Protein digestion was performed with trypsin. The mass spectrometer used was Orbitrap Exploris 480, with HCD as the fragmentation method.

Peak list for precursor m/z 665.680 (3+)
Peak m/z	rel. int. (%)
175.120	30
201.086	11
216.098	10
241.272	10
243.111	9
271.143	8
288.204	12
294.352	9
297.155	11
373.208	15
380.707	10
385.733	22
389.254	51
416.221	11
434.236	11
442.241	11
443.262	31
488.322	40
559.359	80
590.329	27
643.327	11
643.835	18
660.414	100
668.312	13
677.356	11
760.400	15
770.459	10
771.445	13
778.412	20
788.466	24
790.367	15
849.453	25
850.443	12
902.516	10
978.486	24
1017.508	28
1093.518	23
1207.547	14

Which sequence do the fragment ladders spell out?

At charge 3+, a precursor m/z of 665.680 gives a neutral mass of 1994.018 Da.

y series read C-terminus first; origin at water plus a proton (19.018):
y1 175.120: +156.102 = R
y2 288.204: +113.084 = L/I
y3 389.254: +101.050 = T
y4 488.322: +99.068 = V
y5 559.359: +71.037 = A
y6 660.414: +101.055 = T
y7 788.466: +128.052 = Q
y8 902.516: +114.050 = N
Remainder from the last y ion to MH+: 1092.51 = an unresolved gap

b series, read from the N-terminus, starting from a proton (1.007):
b? 443.262: +442.255 = an unresolved gap
b? 590.329: +147.067 = F
b? 677.356: +87.027 = S
b? 778.412: +101.056 = T
b? 849.453: +71.041 = A
b? 978.486: +129.033 = E
b? 1093.518: +115.032 = D
b? 1207.547: +114.029 = N

These steps get as far as <442.255>FSTAEDNQTAVTLR, leaving the gaps open. Any L could be I.

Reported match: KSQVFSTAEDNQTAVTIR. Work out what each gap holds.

- KSQV: calculated 442.254, observed 442.255
Whole peptide: calculated 1994.007 Da, measured 1994.018.

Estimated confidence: very high
Annotation: y1 +R = 175.120, y2 +I = 288.204, y3 +T = 389.254, y4 +V = 488.322, y5 +A = 559.359, y6 +T = 660.414, y7 +Q = 788.466, y8 +N = 902.516, b4 = 443.262, b5 +F = 590.329, b6 +S = 677.356, b7 +T = 778.412, b8 +A = 849.453, b9 +E = 978.486, b10 +D = 1093.518, b11 +N = 1207.547, b12^2+ +Q = 668.312, y7-H2O = 770.459, y7-NH3 = 771.445, y7-H2O^2+ = 385.733, b7-H2O = 760.400, b7-H2O^2+ = 380.707, b8-H2O^2+ = 416.221, int. AE = 201.086, int. SQ = 216.098, int. NQ = 243.111, int. TAVT = 373.208